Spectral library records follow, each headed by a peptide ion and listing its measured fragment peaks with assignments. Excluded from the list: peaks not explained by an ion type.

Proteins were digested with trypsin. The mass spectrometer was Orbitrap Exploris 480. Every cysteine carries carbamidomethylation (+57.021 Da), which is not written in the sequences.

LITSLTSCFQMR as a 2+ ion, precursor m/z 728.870
101.071; 0.08 <Q immonium>
104.053; 0.07 <M immonium>
120.081; 0.30 <F immonium>
171.076; 0.07 <internal TS-H2O>
175.118; 0.18 <y1>
189.087; 0.09 <internal TS>
199.180; 0.83 <a2>
201.124; 0.11 <internal SL>
215.138; 0.11 <internal IT>
227.175; 0.48 <b2>
284.160; 0.18 <internal ITS-H2O>
302.172; 0.07 <internal ITS>
306.160; 0.11 <y2>
328.223; 0.09 <b3>
397.244; 0.15 <b4-H2O>
434.216; 0.08 <y3>
581.286; 0.09 <y4>
741.314; 0.18 <y5>
828.346; 0.52 <y6>
929.394; 1.00 <y7>
1042.480; 0.29 <y8>
1129.512; 0.44 <y9>
1212.545; 0.08 <y10-H2O>
1230.560; 0.89 <y10>
Confidence: confident, 99%

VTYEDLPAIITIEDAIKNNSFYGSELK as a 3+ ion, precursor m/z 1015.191
120.081; 0.13 <F immonium>
136.076; 1.00 <Y immonium>
169.097; 0.29 <internal PA>
173.129; 0.37 <a2>
183.114; 0.11 <b2-H2O>
201.123; 0.33 <b2>
237.124; 0.28 <internal TY-CO>
260.197; 0.13 <y2>
265.118; 0.25 <internal TY>
282.181; 0.42 <internal LPA>
293.114; 0.24 <internal YE>
346.176; 0.27 <b3-H2O>
395.263; 0.17 <internal LPAI>
408.141; 0.56 <internal YED>
493.229; 0.14 <b4>
509.190; 0.19 <internal TYED>
533.295; 0.17 <y5>
608.254; 0.15 <b5>
696.358; 0.13 <y6>
964.981; 0.11 <y17^2>
965.476; 0.14 <y17^2 iso1>
1021.530; 0.16 <y18^2>
1158.545; 0.21 <y10>
1162.113; 0.80 <y21^2>
1286.634; 0.25 <y11>
1470.758; 0.11 <y13>
1714.834; 0.17 <y15>
1928.958; 0.14 <y17>
Confidence: confident, 99%

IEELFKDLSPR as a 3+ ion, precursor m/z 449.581
102.055; 0.18 <E immonium>
120.081; 0.53 <F immonium>
175.119; 0.23 <y1>
201.123; 0.06 <internal LS>
215.139; 0.66 <a2>
231.097; 0.14 <internal EE-CO>
241.082; 0.08 <internal EE-H2O>
243.134; 0.41 <b2>
255.145; 0.13 <y2-NH3>
259.092; 0.43 <internal EE>
272.172; 0.24 <y2>
276.170; 0.16 <internal FK>
354.166; 0.11 <b3-H2O>
358.208; 0.20 <y6^2>
359.204; 0.25 <y3>
372.175; 0.24 <b3>
431.742; 0.16 <y7^2>
472.286; 0.60 <y4>
488.283; 0.18 <y8^2>
543.799; 0.17 <y9-H2O^2>
552.810; 0.15 <y9^2>
587.314; 1.00 <y5>
608.318; 0.28 <y10-H2O^2>
617.326; 0.28 <y10^2>
715.408; 0.65 <y6>
862.476; 0.59 <y7>
975.565; 0.13 <y8>
Confidence: confident, 99%